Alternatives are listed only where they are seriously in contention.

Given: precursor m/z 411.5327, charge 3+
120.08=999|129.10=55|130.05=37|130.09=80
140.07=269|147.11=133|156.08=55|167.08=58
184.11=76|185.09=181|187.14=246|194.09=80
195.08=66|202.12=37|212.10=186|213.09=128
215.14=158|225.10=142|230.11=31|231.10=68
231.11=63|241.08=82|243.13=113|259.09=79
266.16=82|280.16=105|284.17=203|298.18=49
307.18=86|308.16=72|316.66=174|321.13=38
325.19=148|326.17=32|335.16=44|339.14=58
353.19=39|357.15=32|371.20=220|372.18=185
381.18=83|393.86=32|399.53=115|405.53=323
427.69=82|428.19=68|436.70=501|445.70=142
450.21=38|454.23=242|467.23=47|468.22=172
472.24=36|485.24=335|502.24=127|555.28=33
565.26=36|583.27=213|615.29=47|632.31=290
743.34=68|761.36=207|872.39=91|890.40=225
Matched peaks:
- 147.11: y1
- 284.17: y2
- 371.20: y3
- 485.24: y4
- 632.31: y5
- 316.66: y5++
- 761.36: y6
- 381.18: y6++
- 890.40: y7
- 445.70: y7++
- 502.24: y8++
- 335.16: y8+++
- 230.11: b2
- 472.24: b4
- 129.10: y1-H2O
- 130.09: y1-NH3
- 266.16: y2-H2O
- 353.19: y3-H2O
- 467.23: y4-H2O
- 468.22: y4-NH3
- 743.34: y6-H2O
- 372.18: y6-H2O++
- 872.39: y7-H2O
- 436.70: y7-H2O++
- 212.10: b2-H2O
- 213.09: b2-NH3
- 325.19: b3-H2O
- 326.17: b3-NH3
- 454.23: b4-H2O
- 583.27: b5-H2O
- 202.12: a2
- 405.53: p-H2O+++
- 187.14: TI-CO internal
- 215.14: TI internal
- 225.10: SH internal
- 231.10: EE-CO internal
- 241.08: EE-H2O internal
- 243.13: IE internal
- 259.09: EE internal
- 321.13: NSH-H2O internal
- 339.14: NSH internal
- 120.08: imm. F
Peptide candidates:
* QTIEEFNSHK: 99%
Calculated mass: 1231.5833 Da | Cleavages seen: 8 of 9 | Taxon: Nitrososphaera viennensis | Order taken from the database: Q1-T2

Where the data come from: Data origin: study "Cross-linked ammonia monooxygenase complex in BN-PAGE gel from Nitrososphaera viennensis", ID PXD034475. This sample is of Nitrososphaera viennensis EN76 origin. The sample: strain: EN76; material: membrane protein complex (ammonia monooxygenase band); treatment: DSSO cross-linking; medium: freshwater medium with ammonium chloride and pyruvate, continuous culture; extract: DDM membrane extract, BN-PAGE band 7. Proteins were subjected to digestion with trypsin. Note that the data were acquired on Q Exactive HF with HCD fragmentation.